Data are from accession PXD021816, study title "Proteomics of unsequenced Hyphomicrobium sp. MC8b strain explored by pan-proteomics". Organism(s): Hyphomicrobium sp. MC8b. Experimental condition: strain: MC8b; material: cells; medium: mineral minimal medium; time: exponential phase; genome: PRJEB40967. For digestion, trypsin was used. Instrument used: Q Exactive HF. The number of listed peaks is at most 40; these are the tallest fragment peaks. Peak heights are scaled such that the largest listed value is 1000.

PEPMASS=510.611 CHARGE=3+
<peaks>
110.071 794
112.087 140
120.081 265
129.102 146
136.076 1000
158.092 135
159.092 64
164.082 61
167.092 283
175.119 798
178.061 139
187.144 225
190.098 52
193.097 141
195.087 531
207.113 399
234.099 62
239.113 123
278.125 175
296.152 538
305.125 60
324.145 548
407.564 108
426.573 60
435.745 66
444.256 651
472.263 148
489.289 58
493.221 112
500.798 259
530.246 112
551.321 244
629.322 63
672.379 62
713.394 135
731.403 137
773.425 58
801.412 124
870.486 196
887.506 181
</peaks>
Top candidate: AYGHTIPTTVASRR
Confidence: fairly confident, 90%
Close rivals: nothing close
Chemical formula: C66H108N22O20
Calculated monoisotopic mass: 1528.8110 Da
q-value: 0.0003
Marked peaks:
<peaks>
110.071 794 [imm(H)]
112.087 140 [imm(R-17)]
120.081 265 [unassigned]
129.102 146 [unassigned]
136.076 1000 [imm(Y)]
158.092 135 [y1-17]
159.092 64 [unassigned]
164.082 61 [unassigned]
167.092 283 [internal GH-28]
175.119 798 [y1]
178.061 139 [unassigned]
187.144 225 [unassigned]
190.098 52 [unassigned]
193.097 141 [unassigned]
195.087 531 [internal GH]
207.113 399 [a2]
234.099 62 [unassigned]
239.113 123 [internal HT]
278.125 175 [unassigned]
296.152 538 [unassigned]
305.125 60 [unassigned]
324.145 548 [unassigned]
407.564 108 [unassigned]
426.573 60 [unassigned]
435.745 66 [y8-17^2+]
444.256 651 [y8^2+]
472.263 148 [y4-17]
489.289 58 [y4]
493.221 112 [unassigned]
500.798 259 [y9^2+]
530.246 112 [unassigned]
551.321 244 [y10^2+]
629.322 63 [unassigned]
672.379 62 [y6-17]
713.394 135 [unassigned]
731.403 137 [unassigned]
773.425 58 [y7-17]
801.412 124 [unassigned]
870.486 196 [y8-17]
887.506 181 [y8]
</peaks>